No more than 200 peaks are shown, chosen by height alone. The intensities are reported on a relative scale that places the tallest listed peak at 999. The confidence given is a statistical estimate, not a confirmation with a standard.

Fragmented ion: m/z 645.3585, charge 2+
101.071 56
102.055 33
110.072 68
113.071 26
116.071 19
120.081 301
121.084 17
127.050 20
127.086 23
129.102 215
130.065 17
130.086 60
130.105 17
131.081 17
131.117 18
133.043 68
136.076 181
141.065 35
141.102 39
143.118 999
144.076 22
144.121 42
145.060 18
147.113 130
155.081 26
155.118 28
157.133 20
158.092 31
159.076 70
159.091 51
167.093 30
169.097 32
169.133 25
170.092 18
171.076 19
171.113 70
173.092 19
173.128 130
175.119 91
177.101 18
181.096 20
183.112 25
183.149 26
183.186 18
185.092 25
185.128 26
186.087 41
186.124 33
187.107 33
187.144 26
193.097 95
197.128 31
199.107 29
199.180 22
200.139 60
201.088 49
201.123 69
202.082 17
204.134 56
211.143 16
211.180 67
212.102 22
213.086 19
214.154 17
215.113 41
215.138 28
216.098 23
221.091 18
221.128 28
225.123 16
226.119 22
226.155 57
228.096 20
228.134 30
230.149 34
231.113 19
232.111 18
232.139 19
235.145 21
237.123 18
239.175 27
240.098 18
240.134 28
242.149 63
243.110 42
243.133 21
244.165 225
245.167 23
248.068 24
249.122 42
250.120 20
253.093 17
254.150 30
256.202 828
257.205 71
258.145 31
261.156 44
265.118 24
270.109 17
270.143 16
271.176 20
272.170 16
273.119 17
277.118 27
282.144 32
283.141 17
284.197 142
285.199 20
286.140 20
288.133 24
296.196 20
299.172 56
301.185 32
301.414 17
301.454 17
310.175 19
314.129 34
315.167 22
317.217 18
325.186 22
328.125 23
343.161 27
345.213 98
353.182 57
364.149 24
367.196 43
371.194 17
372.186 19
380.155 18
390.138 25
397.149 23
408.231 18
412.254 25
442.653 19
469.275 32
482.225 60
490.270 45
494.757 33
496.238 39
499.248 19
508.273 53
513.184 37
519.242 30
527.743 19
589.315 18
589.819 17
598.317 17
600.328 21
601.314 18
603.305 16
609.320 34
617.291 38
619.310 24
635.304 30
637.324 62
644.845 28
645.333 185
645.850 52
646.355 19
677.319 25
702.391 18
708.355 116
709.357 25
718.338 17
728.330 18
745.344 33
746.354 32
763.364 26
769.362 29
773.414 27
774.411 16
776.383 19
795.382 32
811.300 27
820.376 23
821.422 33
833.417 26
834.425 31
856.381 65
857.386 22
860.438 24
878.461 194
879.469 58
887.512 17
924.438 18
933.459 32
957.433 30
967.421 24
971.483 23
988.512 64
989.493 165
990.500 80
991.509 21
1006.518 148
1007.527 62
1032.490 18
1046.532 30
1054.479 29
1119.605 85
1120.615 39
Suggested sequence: (+57.02)-LLQGIAEYTPK, probable, 85%
Mods: carbamidomethylation on the N-terminus
Cleavages seen: 10 of 10
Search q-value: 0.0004
Protein: Transcobalamin-2 (TCN2, A0A9L0TR27)
Residues: 617-627
Taxon: Equus caballus
Measured neutral mass: 1288.702 Da
Residues the ladder does not order: none
Ions assigned: 101.071 imm(Q); 102.055 imm(E); 129.102 y1-H2O; 130.086 y1-NH3; 130.105 y1-H2O+i; 136.076 imm(Y); 143.118 a1; 144.121 a1+i; 147.113 y1; 157.133 int. IA-CO; 158.092 int. QG-CO; 171.113 b1; 173.092 int. AE-CO; 181.096 int. TP-H2O; 185.128 int. IA; 186.087 int. QG; 199.107 int. TP; 201.088 int. AE; 214.154 int. LQ-CO; 226.155 y2-H2O; 237.123 int. YT-CO; 242.149 int. LQ; 244.165 y2; 245.167 y2+i; 256.202 a2; 257.205 a2+i; 265.118 int. YT; 284.197 b2; 285.199 b2+i; 299.172 int. LQG; 345.213 y3; 364.149 int. AEY; 371.194 int. GIAE; 412.254 b3; 469.275 b4; 490.270 y4-H2O; 494.757 y9-H2O(2+); 508.273 y4; 619.310 y5-H2O; 637.324 y5; 708.355 y6; 709.357 y6+i; 878.461 y8; 879.469 y8+i; 988.512 y9-H2O; 989.493 y9-NH3; 990.500 y9-NH3+i; 991.509 y9-NH3+2i; 1006.518 y9; 1007.527 y9+i; 1119.605 y10; 1120.615 y10+i

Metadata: Species: Equus caballus. The study examines how the proteome and transcriptome of the equine embryo change during maternal recognition of pregnancy. Embryos were collected by uterine flushing from mares on days 10 to 13 after ovulation, and proteins were compared mainly between small (≤5 mm) and large (≥7 mm) embryos. Recorded for this sample: material: embryo (conceptus). Protein cleavage by trypsin. The fragmentation method was HCD, and the measurements were made on Q Exactive HF.